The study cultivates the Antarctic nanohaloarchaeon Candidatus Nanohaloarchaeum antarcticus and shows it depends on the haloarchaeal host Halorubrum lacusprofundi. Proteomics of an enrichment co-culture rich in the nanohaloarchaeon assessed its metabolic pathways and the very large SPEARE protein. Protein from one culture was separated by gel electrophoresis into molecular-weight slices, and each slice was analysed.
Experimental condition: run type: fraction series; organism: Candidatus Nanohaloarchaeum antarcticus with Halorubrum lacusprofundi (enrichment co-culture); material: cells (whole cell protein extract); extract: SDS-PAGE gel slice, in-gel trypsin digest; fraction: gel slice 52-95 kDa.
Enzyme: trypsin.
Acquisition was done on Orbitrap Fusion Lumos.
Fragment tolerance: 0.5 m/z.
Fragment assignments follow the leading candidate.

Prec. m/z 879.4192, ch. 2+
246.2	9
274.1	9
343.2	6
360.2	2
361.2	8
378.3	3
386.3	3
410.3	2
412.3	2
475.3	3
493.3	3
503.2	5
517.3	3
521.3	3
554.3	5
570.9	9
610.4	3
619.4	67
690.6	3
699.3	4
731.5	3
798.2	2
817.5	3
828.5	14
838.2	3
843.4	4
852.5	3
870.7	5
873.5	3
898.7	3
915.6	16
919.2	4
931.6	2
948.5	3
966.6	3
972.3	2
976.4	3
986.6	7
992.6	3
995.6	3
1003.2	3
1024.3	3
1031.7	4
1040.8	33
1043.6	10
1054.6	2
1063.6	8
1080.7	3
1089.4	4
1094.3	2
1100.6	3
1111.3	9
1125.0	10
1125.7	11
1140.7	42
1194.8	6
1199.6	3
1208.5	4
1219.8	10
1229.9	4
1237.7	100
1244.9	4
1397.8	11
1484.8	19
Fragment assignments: 517.3 = y4 | 731.5 = y6 | 828.5 = y7 | 915.6 = y8 | 986.6 = y9 | 1043.6 = y10 | 1140.7 = y11 | 570.9 = y11^2 | 1237.7 = y12 | 619.4 = y12^2 | 1397.8 = y13 | 1484.8 = y14 | 274.1 = b2 | 361.2 = b3 | 521.3 = b4 | 843.4 = b8 | 386.3 = y3-18 | 1219.8 = y12-18 | 343.2 = b3-18 | 503.2 = b4-18 | 246.2 = a2 | 493.3 = a4
Rank 1: C[+57.0215]LSC[+57.0215]PPGASPLTLNDR (0.99)
Calculated monoisotopic mass: 1756.8236 Da
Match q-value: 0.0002